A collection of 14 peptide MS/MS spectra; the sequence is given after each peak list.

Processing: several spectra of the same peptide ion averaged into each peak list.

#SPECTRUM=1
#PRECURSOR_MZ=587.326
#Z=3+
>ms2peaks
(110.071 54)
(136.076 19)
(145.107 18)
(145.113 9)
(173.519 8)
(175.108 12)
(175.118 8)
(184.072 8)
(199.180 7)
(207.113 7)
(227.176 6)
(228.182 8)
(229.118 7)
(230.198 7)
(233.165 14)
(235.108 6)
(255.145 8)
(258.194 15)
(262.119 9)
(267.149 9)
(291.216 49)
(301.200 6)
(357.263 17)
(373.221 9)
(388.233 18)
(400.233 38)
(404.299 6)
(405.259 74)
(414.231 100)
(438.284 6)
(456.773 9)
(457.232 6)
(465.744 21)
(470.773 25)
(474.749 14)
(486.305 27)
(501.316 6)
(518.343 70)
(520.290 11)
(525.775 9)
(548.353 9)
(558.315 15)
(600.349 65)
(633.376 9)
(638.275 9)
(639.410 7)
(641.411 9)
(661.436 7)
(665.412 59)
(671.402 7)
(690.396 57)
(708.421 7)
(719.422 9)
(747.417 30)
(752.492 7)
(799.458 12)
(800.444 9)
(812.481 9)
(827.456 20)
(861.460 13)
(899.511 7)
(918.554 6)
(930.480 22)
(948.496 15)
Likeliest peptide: (+144.10)-IVENFNSFFLNK(+144.10) 99%
Chemical formula: C78[13C]6H126N18[15N]2O21; Matched intensity: 47%
Assigned peaks: 291.216 (y(1)) | 405.259 (y(2)) | 518.343 (y(3)) | 665.412 (y(4)) | 812.481 (y(5)) | 899.511 (y(6)) | 258.194 (b(1)) | 357.263 (b(2)) | 486.305 (b(3)) | 600.349 (b(4)) | 747.417 (b(5)) | 861.460 (b(6)) | 948.496 (b(7)) | 388.233 (y(2)-NH3) | 501.316 (y(3)-NH3) | 930.480 (b(7)-H2O) | 230.198 (a(1)) | 719.422 (a(5)) | 207.113 (int SF-CO) | 229.118 (int VE) | 235.108 (int SF) | 262.119 (int NF) | 145.107 (cleaved tag)

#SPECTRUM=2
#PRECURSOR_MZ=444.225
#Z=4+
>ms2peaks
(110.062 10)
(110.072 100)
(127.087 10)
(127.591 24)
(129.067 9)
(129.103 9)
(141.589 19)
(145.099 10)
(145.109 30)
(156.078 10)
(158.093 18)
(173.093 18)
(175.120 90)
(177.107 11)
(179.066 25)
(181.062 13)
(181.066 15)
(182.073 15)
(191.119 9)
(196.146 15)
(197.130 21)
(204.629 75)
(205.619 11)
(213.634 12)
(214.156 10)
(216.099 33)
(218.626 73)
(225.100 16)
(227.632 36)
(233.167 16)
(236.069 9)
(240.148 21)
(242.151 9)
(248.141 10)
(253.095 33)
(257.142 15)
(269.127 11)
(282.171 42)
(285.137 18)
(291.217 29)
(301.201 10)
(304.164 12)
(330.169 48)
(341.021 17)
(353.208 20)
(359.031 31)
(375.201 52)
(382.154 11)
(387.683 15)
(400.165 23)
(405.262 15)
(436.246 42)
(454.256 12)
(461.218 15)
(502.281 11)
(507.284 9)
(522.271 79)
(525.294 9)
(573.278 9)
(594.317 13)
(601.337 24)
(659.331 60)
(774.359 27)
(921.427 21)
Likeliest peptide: (+144.10)-HATASQLFDHFAER 99%
Chemical formula: C76[13C]3H116N23[15N]O23; Matched intensity: 68%
Assigned peaks: 175.120 (y(1)) | 304.164 (y(2)) | 375.201 (y(3)) | 522.271 (y(4)) | 659.331 (y(5)) | 330.169 (y(5)++) | 774.359 (y(6)) | 387.683 (y(6)++) | 921.427 (y(7)) | 461.218 (y(7)++) | 282.171 (b(1)) | 141.589 (b(1)++) | 353.208 (b(2)) | 177.107 (b(2)++) | 454.256 (b(3)) | 227.632 (b(3)++) | 525.294 (b(4)) | 158.093 (y(1)-NH3) | 573.278 (y(9)-NH3++) | 436.246 (b(3)-H2O) | 218.626 (b(3)-H2O++) | 507.284 (b(4)-H2O) | 594.317 (b(5)-H2O) | 145.099 (int AT-CO) | 173.093 (int AT) | 214.156 (int QL-CO) | 216.099 (int SQ) | 225.100 (int DH-CO) | 242.151 (int QL) | 253.095 (int DH) | 257.142 (int HF-CO) | 285.137 (int HF) | 400.165 (int FDH) | 110.072 (imm H) | 145.109 (cleaved tag)

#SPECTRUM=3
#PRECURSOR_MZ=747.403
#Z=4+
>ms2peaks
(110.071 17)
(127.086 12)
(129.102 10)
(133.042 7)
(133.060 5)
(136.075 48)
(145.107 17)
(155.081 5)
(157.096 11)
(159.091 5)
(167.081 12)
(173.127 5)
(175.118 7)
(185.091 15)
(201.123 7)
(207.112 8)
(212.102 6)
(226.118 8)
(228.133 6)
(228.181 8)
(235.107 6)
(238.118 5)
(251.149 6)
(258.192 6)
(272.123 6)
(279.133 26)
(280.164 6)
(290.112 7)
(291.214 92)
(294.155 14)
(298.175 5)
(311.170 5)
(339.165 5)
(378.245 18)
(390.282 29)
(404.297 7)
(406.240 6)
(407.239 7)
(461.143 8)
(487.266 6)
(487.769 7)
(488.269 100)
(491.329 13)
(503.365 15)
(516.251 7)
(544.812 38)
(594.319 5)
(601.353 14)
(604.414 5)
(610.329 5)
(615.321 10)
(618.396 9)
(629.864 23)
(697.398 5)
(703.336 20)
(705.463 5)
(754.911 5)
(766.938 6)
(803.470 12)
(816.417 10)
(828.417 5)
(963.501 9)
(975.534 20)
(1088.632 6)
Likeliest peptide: (+144.10)-K(+144.10)DNTIDILGYSFAPSIC(+57.02)GQDIVK(+144.10) 99%
Chemical formula: C125[13C]9H216N31[15N]3O40S; Matched intensity: 62%
Assigned peaks: 291.214 (y(1)) | 390.282 (y(2)) | 503.365 (y(3)) | 618.396 (y(4)) | 803.470 (y(6)) | 963.501 (y(7)) | 975.534 (b(6)) | 488.269 (b(6)++) | 544.812 (b(7)++) | 601.353 (b(8)++) | 629.864 (b(9)++) | 754.911 (b(11)++) | 157.096 (int PS-CO) | 167.081 (int PS-H2O) | 173.127 (int SI-CO) | 185.091 (int PS) | 201.123 (int SI) | 207.112 (int SF-CO) | 235.107 (int SF) | 280.164 (int PSI-H2O) | 298.175 (int PSI) | 461.143 (int C(+57.02)GQD) | 133.042 (imm C(cam)) | 136.075 (imm Y) | 145.107 (cleaved tag)

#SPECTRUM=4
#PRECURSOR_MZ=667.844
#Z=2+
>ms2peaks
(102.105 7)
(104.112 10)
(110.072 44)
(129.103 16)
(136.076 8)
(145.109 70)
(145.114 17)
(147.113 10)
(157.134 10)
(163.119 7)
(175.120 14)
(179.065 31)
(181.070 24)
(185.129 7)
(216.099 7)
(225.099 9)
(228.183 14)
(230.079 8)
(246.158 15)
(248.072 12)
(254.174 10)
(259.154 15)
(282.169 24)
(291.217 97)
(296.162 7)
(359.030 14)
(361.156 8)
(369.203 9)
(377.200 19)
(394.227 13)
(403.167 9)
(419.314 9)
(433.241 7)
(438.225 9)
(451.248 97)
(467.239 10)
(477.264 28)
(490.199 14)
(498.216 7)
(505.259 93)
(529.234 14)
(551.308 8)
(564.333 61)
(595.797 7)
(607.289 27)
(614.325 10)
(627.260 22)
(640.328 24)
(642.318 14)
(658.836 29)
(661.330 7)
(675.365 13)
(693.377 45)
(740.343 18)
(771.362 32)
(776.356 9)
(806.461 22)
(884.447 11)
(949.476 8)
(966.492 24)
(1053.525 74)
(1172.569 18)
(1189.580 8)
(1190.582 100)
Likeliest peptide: (+144.10)-HSC(+57.02)IEIC(+57.02)K(+144.10) 99%
Chemical formula: C50[13C]6H95N15[15N]2O16S2; Matched intensity: 52%
Assigned peaks: 291.217 (y(1)) | 451.248 (y(2)) | 564.333 (y(3)) | 693.377 (y(4)) | 806.461 (y(5)) | 966.492 (y(6)) | 1053.525 (y(7)) | 282.169 (b(1)) | 369.203 (b(2)) | 529.234 (b(3)) | 642.318 (b(4)) | 771.362 (b(5)) | 884.447 (b(6)) | 433.241 (y(2)-H2O) | 675.365 (y(4)-H2O) | 254.174 (a(1)) | 614.325 (a(4)) | 658.836 (precursor-H2O++) | 248.072 (int SC(+57.02)) | 361.156 (int SC(+57.02)I) | 403.167 (int C(+57.02)IE) | 490.199 (int SC(+57.02)IE) | 110.072 (imm H) | 145.109 (cleaved tag)

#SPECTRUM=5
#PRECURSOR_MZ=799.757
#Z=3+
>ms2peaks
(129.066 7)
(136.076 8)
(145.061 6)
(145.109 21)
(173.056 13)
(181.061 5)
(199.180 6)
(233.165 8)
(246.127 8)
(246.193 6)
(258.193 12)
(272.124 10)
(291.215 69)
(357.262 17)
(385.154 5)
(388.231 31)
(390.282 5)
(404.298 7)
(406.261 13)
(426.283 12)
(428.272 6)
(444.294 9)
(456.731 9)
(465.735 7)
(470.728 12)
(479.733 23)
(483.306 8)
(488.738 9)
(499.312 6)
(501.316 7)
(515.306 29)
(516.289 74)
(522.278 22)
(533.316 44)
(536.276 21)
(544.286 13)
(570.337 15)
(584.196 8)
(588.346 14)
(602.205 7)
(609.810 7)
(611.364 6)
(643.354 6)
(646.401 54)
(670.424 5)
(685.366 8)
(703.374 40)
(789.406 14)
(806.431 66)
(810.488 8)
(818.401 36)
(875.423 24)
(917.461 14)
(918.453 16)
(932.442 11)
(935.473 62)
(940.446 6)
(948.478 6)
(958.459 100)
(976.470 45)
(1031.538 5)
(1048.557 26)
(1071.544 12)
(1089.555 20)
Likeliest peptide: (+144.10)-IVSGSDDGTLFLIEC(+57.02)LQNK(+144.10) 99%
Chemical formula: C99[13C]6H173N25[15N]2O34S; Matched intensity: 77%
Assigned peaks: 291.215 (y(1)) | 533.316 (y(3)) | 646.401 (y(4)) | 806.431 (y(5)) | 935.473 (y(6)) | 1048.557 (y(7)) | 258.193 (b(1)) | 357.262 (b(2)) | 444.294 (b(3)) | 501.316 (b(4)) | 588.346 (b(5)) | 703.374 (b(6)) | 818.401 (b(7)) | 875.423 (b(8)) | 976.470 (b(9)) | 1089.555 (b(10)) | 388.231 (y(2)-NH3) | 515.306 (y(3)-H2O) | 516.289 (y(3)-NH3) | 789.406 (y(5)-NH3) | 917.461 (y(6)-H2O) | 918.453 (y(6)-NH3) | 1031.538 (y(7)-NH3) | 426.283 (b(3)-H2O) | 483.306 (b(4)-H2O) | 570.337 (b(5)-H2O) | 685.366 (b(6)-H2O) | 958.459 (b(9)-H2O) | 1071.544 (b(10)-H2O) | 948.478 (a(9)) | 145.061 (int SG) | 173.056 (int DG) | 145.109 (cleaved tag)

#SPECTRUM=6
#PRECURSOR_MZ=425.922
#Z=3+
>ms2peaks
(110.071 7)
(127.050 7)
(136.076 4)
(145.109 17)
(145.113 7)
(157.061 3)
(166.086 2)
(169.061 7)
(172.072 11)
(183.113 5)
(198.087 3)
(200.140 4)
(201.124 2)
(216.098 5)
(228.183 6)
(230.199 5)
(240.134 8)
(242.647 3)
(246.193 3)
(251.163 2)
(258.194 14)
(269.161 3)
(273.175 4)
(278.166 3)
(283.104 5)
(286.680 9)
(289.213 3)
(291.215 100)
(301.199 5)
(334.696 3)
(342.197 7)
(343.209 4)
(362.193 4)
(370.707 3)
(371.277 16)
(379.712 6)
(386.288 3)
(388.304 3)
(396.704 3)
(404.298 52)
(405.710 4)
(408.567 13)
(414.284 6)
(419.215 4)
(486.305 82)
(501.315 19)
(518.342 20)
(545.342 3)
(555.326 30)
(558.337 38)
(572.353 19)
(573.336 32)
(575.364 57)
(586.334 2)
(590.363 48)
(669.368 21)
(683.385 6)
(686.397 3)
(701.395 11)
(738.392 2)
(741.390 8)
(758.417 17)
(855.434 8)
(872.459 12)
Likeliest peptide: (+144.10)-LLDSQGNLK(+144.10) 99%
Chemical formula: C50[13C]6H98N14[15N]2O17; Matched intensity: 70%
Assigned peaks: 291.215 (y(1)) | 404.298 (y(2)) | 518.342 (y(3)) | 575.364 (y(4)) | 258.194 (b(1)) | 371.277 (b(2)) | 486.305 (b(3)) | 573.336 (b(4)) | 701.395 (b(5)) | 758.417 (b(6)) | 872.459 (b(7)) | 386.288 (y(2)-H2O) | 501.315 (y(3)-NH3) | 251.163 (y(3)-NH3++) | 558.337 (y(4)-NH3) | 686.397 (y(5)-NH3) | 555.326 (b(4)-H2O) | 683.385 (b(5)-H2O) | 741.390 (b(6)-NH3) | 855.434 (b(7)-NH3) | 230.199 (a(1)) | 545.342 (a(4)) | 172.072 (int GN) | 198.087 (int SQ-H2O) | 216.098 (int SQ) | 145.109 (cleaved tag)

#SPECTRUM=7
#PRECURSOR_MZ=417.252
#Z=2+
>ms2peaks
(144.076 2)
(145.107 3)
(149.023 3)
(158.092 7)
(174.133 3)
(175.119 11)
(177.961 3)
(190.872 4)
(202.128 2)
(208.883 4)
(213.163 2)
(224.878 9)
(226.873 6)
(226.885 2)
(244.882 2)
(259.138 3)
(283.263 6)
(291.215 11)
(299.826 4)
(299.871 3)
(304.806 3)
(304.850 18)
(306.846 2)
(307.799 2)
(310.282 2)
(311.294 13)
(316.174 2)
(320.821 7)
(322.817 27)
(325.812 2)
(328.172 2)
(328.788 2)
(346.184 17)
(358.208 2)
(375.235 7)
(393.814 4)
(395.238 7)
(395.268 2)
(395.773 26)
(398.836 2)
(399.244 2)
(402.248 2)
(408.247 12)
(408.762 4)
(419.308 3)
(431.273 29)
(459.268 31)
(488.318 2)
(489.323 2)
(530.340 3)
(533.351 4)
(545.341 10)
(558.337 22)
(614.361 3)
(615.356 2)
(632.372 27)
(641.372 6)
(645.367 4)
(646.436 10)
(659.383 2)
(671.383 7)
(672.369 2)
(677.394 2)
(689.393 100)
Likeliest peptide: (+144.10)-GSGIVTR 99%
Chemical formula: C32[13C]3H64N11[15N]O11; Matched intensity: 38%
Assigned peaks: 175.119 (y(1)) | 375.235 (y(3)) | 488.318 (y(4)) | 545.341 (y(5)) | 632.372 (y(6)) | 202.128 (b(1)) | 346.184 (b(3)) | 459.268 (b(4)) | 558.337 (b(5)) | 659.383 (b(6)) | 158.092 (y(1)-NH3) | 259.138 (y(2)-NH3) | 358.208 (y(3)-NH3) | 614.361 (y(6)-H2O) | 328.172 (b(3)-H2O) | 641.372 (b(6)-H2O) | 431.273 (a(4)) | 530.340 (a(5)) | 408.247 (precursor-H2O++) | 145.107 (cleaved tag) | 615.356 (y(6)-H2O isotope)

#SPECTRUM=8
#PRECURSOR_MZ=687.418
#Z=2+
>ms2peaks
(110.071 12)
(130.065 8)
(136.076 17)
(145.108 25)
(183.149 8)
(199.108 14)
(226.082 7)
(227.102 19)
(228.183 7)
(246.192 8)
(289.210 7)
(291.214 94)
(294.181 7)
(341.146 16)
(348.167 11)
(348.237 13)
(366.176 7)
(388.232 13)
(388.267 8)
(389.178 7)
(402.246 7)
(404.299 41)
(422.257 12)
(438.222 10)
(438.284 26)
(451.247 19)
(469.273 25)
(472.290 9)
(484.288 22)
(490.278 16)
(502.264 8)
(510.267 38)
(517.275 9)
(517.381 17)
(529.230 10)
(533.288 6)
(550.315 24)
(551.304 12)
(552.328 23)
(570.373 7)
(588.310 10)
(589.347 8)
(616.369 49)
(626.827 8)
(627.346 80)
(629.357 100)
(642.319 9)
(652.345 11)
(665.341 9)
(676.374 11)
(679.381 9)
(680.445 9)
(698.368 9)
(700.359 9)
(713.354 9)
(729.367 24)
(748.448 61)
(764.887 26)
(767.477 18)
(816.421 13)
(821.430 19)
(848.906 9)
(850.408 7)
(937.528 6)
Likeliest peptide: (+144.10)-LYSVSYLLK(+144.10) 99%
Chemical formula: C61[13C]6H108N12[15N]2O16; Matched intensity: 24%
Assigned peaks: 291.214 (y(1)) | 404.299 (y(2)) | 517.381 (y(3)) | 680.445 (y(4)) | 767.477 (y(5)) | 550.315 (y(8)-NH3++) | 490.278 (b(3)-H2O) | 589.347 (b(4)-H2O) | 676.374 (b(5)-H2O) | 136.076 (imm Y) | 145.108 (cleaved tag)

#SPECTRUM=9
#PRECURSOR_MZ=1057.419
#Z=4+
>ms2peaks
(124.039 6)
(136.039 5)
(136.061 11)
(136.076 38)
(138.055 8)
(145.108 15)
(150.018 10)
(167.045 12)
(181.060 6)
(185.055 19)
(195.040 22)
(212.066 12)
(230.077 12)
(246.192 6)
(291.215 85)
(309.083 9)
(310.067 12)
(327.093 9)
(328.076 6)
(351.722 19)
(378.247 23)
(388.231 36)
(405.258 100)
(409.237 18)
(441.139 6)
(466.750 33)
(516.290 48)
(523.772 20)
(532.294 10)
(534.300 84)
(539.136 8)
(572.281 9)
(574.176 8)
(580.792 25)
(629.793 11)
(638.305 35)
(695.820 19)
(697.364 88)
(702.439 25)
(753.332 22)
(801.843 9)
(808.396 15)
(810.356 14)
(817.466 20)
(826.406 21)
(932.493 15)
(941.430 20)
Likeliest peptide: (+144.10)-IK(+144.10)GDDDNNDDDNNDNDNNDDENYDNDDEYENK(+144.10) 90%
Chemical formula: C157[13C]9H240N47[15N]3O80; Matched intensity: 81%
Assigned peaks: 291.215 (y(1)) | 405.258 (y(2)) | 534.300 (y(3)) | 697.364 (y(4)) | 826.406 (y(5)) | 941.430 (y(6)) | 702.439 (b(4)) | 351.722 (b(4)++) | 817.466 (b(5)) | 409.237 (b(5)++) | 932.493 (b(6)) | 466.750 (b(6)++) | 523.772 (b(7)++) | 580.792 (b(8)++) | 638.305 (b(9)++) | 695.820 (b(10)++) | 753.332 (b(11)++) | 810.356 (b(12)++) | 388.231 (y(2)-NH3) | 516.290 (y(3)-H2O) | 808.396 (y(5)-H2O) | 572.281 (b(8)-NH3++) | 629.793 (b(9)-NH3++) | 801.843 (b(12)-NH3++) | 230.077 (int DN) | 136.076 (imm Y) | 145.108 (cleaved tag)

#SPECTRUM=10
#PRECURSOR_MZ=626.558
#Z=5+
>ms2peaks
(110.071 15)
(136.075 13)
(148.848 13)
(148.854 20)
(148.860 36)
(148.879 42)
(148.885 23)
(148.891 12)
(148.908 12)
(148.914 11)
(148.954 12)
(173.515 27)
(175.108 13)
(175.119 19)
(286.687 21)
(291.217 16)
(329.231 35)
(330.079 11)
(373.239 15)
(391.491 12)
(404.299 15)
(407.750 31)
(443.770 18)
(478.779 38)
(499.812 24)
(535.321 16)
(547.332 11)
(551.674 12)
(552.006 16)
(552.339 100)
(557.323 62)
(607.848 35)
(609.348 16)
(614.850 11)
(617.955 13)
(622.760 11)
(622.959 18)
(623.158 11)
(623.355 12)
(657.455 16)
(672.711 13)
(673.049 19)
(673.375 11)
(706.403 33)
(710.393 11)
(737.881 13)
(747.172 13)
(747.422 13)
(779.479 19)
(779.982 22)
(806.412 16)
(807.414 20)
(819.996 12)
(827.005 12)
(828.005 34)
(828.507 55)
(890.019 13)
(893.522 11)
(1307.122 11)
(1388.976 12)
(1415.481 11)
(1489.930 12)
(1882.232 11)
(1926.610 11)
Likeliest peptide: (+144.10)-GRTLIEALDTMEPPK(+144.10)RPYDK(+144.10)PLR 90%
Chemical formula: C131[13C]9H234N37[15N]3O38S; Matched intensity: 45%
Assigned peaks: 175.119 (y(1)) | 657.455 (y(4)) | 329.231 (y(4)++) | 779.479 (y(10)++) | 828.005 (y(11)++) | 552.339 (y(11)+++) | 672.711 (y(14)+++) | 286.687 (b(4)++) | 407.750 (b(6)++) | 499.812 (b(8)++) | 557.323 (b(9)++) | 607.848 (b(10)++) | 673.375 (b(11)++) | 622.959 (precursor-H2O^5) | 623.158 (precursor-NH3^5) | 136.075 (imm Y) | 623.355 (precursor-NH3^5 isotope) | 673.049 (y(14)+++ isotope) | 779.982 (y(10)++ isotope) | 828.507 (y(11)++ isotope)

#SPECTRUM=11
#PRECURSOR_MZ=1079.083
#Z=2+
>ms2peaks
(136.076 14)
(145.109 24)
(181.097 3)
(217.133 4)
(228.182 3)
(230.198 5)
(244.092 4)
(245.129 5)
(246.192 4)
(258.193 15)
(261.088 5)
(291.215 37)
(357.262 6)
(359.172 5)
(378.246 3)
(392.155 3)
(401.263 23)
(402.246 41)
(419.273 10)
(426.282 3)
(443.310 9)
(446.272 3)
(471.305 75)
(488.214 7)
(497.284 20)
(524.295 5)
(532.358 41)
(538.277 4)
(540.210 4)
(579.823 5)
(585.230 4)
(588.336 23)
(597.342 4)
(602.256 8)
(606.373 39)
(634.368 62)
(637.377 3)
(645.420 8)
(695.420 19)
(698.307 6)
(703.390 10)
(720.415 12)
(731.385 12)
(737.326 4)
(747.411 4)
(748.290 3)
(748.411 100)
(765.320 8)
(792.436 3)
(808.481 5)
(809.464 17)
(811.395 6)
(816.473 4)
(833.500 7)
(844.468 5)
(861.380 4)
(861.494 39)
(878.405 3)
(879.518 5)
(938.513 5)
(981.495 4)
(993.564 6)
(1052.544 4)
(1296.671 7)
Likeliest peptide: (+144.10)-LVNYNIPFNENYLQK(+144.10) 99%
Chemical formula: C95[13C]6H153N23[15N]2O27; Matched intensity: 80%
Assigned peaks: 291.215 (y(1)) | 419.273 (y(2)) | 532.358 (y(3)) | 695.420 (y(4)) | 809.464 (y(5)) | 938.513 (y(6)) | 1052.544 (y(7)) | 1296.671 (y(9)) | 258.193 (b(1)) | 357.262 (b(2)) | 471.305 (b(3)) | 634.368 (b(4)) | 748.411 (b(5)) | 861.494 (b(6)) | 401.263 (y(2)-H2O) | 402.246 (y(2)-NH3) | 792.436 (y(5)-NH3) | 731.385 (b(5)-NH3) | 844.468 (b(6)-NH3) | 230.198 (a(1)) | 443.310 (a(3)) | 606.373 (a(4)) | 720.415 (a(5)) | 833.500 (a(6)) | 217.133 (int PF-CO) | 244.092 (int NE) | 245.129 (int PF) | 359.172 (int PFN) | 392.155 (int NYN) | 488.214 (int PFNE) | 602.256 (int PFNEN) | 765.320 (int PFNENY) | 136.076 (imm Y) | 145.109 (cleaved tag)

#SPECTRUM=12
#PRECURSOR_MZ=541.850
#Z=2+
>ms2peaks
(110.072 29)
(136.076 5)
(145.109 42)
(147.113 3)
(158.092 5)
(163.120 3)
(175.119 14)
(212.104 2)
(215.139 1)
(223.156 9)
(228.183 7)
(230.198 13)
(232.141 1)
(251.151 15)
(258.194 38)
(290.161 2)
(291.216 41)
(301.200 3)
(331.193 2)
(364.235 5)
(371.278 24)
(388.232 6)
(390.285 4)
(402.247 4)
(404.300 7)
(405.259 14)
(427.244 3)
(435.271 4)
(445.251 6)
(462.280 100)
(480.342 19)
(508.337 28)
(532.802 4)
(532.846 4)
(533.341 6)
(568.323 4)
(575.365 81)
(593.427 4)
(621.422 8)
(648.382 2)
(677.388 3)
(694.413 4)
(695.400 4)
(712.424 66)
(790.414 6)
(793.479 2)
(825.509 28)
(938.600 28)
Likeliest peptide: (+144.10)-LIHLGNK(+144.10) 99%
Chemical formula: C44[13C]6H87N13[15N]2O11; Matched intensity: 83%
Assigned peaks: 291.216 (y(1)) | 405.259 (y(2)) | 462.280 (y(3)) | 575.365 (y(4)) | 712.424 (y(5)) | 825.509 (y(6)) | 258.194 (b(1)) | 371.278 (b(2)) | 508.337 (b(3)) | 621.422 (b(4)) | 388.232 (y(2)-NH3) | 445.251 (y(3)-NH3) | 695.400 (y(5)-NH3) | 230.198 (a(1)) | 480.342 (a(3)) | 593.427 (a(4)) | 532.846 (precursor-H2O++) | 533.341 (precursor-NH3++) | 223.156 (int IH-CO) | 251.151 (int IH) | 364.235 (int IHL) | 110.072 (imm H) | 145.109 (cleaved tag)

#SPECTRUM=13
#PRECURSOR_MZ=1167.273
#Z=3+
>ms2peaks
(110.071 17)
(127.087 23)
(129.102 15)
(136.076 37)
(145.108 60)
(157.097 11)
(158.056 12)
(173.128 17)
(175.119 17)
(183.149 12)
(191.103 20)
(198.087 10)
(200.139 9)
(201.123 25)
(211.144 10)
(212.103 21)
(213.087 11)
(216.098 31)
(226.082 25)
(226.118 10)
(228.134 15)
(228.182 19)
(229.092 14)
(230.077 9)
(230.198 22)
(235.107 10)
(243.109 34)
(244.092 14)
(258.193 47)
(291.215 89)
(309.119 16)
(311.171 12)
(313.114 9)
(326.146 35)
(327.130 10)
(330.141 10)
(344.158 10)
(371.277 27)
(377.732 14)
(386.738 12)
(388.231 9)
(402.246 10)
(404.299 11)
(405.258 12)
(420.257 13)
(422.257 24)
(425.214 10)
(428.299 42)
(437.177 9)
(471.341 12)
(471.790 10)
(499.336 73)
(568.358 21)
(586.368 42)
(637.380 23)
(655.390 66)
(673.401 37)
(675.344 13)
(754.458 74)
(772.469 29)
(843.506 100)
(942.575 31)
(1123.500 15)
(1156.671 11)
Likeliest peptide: (+144.10)-IIGASSVAVVDFGEDSAEK(+144.10)DFLLSQNQTVTA 90%
Chemical formula: C148[13C]6H247N37[15N]2O53; Matched intensity: 60%
Assigned peaks: 191.103 (y(2)) | 258.193 (b(1)) | 371.277 (b(2)) | 428.299 (b(3)) | 499.336 (b(4)) | 586.368 (b(5)) | 673.401 (b(6)) | 772.469 (b(7)) | 843.506 (b(8)) | 942.575 (b(9)) | 1156.671 (b(11)) | 568.358 (b(5)-H2O) | 655.390 (b(6)-H2O) | 754.458 (b(7)-H2O) | 230.198 (a(1)) | 471.341 (a(4)) | 173.128 (int LS-CO) | 198.087 (int SQ-H2O) | 201.123 (int LS) | 216.098 (int SQ) | 243.109 (int QN) | 326.146 (int NQT-H2O) | 330.141 (int SQN) | 344.158 (int NQT) | 388.231 (int K(+144.10)D) | 402.246 (int EK(+144.10)) | 145.108 (cleaved tag)

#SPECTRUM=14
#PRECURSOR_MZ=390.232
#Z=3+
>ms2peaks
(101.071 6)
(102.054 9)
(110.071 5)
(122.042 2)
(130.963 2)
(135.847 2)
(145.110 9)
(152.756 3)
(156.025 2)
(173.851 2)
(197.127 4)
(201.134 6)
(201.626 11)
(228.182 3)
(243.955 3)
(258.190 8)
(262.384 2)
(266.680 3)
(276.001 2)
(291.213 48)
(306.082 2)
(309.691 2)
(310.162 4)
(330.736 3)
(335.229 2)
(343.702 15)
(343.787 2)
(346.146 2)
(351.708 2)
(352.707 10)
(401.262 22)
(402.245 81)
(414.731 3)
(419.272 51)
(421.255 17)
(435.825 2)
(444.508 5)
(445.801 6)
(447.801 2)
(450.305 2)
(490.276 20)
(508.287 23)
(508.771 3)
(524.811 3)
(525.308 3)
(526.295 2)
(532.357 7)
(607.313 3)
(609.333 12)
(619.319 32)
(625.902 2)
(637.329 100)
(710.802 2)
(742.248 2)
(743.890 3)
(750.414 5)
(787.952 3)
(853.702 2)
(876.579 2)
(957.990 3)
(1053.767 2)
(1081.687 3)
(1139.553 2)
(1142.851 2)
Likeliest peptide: (+144.10)-IYSEIQK(+144.10) 99%
Chemical formula: C48[13C]6H89N11[15N]2O15; Matched intensity: 76%
Assigned peaks: 291.213 (y(1)) | 419.272 (y(2)) | 532.357 (y(3)) | 266.680 (y(3)++) | 258.190 (b(1)) | 421.255 (b(2)) | 508.287 (b(3)) | 637.329 (b(4)) | 750.414 (b(5)) | 401.262 (y(2)-H2O) | 402.245 (y(2)-NH3) | 201.626 (y(2)-NH3++) | 490.276 (b(3)-H2O) | 619.319 (b(4)-H2O) | 609.333 (a(4)) | 101.071 (imm Q) | 102.054 (imm E) | 145.110 (cleaved tag)

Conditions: Species of origin: Plasmodium falciparum. Fragmentation was carried out by HCD.